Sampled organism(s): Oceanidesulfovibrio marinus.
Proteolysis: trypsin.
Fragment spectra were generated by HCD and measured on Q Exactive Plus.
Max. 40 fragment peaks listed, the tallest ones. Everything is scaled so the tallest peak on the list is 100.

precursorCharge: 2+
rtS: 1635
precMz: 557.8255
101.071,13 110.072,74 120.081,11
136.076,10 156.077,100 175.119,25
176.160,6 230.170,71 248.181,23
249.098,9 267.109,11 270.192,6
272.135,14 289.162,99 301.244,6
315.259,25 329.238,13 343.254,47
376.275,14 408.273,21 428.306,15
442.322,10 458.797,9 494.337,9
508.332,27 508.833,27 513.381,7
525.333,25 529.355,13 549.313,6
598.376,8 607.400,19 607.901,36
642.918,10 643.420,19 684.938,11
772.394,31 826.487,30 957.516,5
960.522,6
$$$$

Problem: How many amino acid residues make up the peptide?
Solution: Residues: 8.

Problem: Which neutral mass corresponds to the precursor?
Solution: Applying (m/z − 1.00728) × 2 yields 1113.636 Da.

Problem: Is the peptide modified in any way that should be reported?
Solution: Affirmative: a TMT 6/10/11-plex tag on the N-terminus.

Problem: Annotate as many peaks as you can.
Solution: y(2) 289.162, intact tag 230.170, b(1) 343.254, y(7) 772.394, b(6) 826.487, a(1) 315.259, y(1) 175.119, y(2)-NH3 272.135, b(4) 598.376, precursor-NH3²⁺ 549.313

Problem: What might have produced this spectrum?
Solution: (+229.16)-LPSALDNR
Estimated probability: 0.95

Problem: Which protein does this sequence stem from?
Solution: UvrABC system protein B (uvrB, A0A6P1ZIX3), residues 368 to 375.

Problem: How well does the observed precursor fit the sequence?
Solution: A theoretical m/z of 557.8245 puts the error at +1.7 ppm.

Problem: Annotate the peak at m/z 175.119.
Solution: What appears at m/z 175.119 is y(1), namely the last residue (R), charge 1+.

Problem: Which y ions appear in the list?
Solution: y1, y2 and y7.